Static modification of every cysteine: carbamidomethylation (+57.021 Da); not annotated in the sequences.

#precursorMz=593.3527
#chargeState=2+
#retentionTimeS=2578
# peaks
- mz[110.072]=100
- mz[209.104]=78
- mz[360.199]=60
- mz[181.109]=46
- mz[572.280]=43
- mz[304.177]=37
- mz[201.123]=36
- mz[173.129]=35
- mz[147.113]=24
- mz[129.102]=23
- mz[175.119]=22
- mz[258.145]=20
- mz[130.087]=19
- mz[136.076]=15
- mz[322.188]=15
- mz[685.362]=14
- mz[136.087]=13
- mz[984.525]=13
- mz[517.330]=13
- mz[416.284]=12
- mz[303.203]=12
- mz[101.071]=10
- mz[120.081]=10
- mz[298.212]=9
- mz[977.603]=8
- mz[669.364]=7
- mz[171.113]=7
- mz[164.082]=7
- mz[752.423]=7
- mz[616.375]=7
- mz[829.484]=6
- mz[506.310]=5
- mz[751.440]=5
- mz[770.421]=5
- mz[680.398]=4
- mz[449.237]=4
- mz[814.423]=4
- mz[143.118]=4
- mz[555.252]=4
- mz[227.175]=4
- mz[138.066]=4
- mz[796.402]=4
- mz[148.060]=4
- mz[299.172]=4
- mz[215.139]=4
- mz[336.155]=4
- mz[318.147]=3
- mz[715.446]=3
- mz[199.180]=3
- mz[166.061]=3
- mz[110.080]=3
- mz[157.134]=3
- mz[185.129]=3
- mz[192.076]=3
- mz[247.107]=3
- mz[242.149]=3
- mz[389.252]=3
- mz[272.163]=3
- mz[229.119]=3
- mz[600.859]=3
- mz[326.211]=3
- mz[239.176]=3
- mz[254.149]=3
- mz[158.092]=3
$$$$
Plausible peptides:
#1 HALLAYTLGVK, 99%
Error: -0.8 ppm | Intensity explained: 56% | Backbone bonds with an ion: 8 of 10 | Neutral mass: 1184.691 Da | Termini: one end was not made by the enzyme | Order not shown by the fragments: H1-A2, G9-V10
What each peak is:
  110.07 imm(H)
  209.10 b2
  181.11 a2
  304.18 b3-H2O
  147.11 y1
  129.10 y1-H2O
  130.09 y1-NH3
  136.08 imm(Y)
  322.19 b3
  517.33 y5
  416.28 y4
  303.20 y3
  298.21 int. ALL
  977.60 y9
  171.11 int. LG
  506.31 b5
  751.44 y7
  770.42 b7
  680.40 y6
  449.24 int. LAYT
  143.12 int. LG-CO
  227.18 int. LL
  215.14 int. TL
  336.16 int. AYT
  318.15 int. AYT-H2O
  199.18 int. LL-CO
  157.13 int. AL-CO
  185.13 int. AL
  272.16 int. TLG
  254.15 int. TLG-H2O

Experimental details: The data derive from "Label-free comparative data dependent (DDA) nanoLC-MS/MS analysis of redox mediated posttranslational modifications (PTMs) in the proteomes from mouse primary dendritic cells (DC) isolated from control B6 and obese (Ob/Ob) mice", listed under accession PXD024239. The biological source of the sample is Mus musculus. Protease: trypsin. The mass spectrometer used for acquisition was Q Exactive HF.